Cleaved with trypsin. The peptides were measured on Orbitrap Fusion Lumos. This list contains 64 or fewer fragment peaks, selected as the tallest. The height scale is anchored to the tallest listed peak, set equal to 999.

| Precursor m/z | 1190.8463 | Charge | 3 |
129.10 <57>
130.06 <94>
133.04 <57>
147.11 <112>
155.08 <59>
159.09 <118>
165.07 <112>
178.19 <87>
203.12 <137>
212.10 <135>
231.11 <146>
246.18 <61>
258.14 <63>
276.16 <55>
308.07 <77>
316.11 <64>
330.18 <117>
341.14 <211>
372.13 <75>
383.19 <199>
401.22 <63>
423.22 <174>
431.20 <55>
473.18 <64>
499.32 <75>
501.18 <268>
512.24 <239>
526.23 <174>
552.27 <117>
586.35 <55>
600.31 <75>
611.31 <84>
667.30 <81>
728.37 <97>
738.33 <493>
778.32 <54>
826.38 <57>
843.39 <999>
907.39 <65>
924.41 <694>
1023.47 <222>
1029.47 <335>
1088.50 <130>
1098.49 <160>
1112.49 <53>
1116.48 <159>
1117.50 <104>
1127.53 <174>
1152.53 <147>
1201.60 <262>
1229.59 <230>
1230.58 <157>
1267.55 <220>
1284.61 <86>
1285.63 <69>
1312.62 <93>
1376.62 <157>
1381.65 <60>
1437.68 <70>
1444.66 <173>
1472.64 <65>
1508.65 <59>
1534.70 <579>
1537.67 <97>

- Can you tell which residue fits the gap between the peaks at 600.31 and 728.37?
  Taking the difference yields 128.06, in agreement with glutamine (Q), residue mass 128.06.

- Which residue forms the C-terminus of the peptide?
  The residue is lysine (K).

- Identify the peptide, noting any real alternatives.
  RVETNQDWSLM(ox)C(cam)PNEC(cam)PGLDEVWGEEFEK
How sure: very strong

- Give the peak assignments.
  129.10 y1-H2O | 133.04 C(cam) immonium | 147.11 y1 | 155.08 internal-PG | 159.09 W immonium | 212.10 internal-PN | 258.14 y2-H2O | 276.16 y2 | 308.07 internal-M(ox)C(cam) | 316.11 internal-GEE | 341.14 internal-PNE | 372.13 internal-C(cam)PN | 383.19 internal-PGLD | 423.22 y3 | 501.18 internal-C(cam)PNE | 512.24 y8^2+ | 552.27 y4 | 600.31 b5 | 611.31 internal-PGLDEV | 728.37 b6 | 738.33 y6 | 826.38 b7-NH3 | 843.39 b7 | 907.39 y7-NH3 | 924.41 y7 | 1023.47 y8 | 1029.47 b8 | 1098.49 b9-H2O | 1152.53 y9 | 1201.60 a10 | 1229.59 b10 | 1267.55 y10 | 1312.62 b11-CH4SO | 1376.62 b11 | 1534.70 y13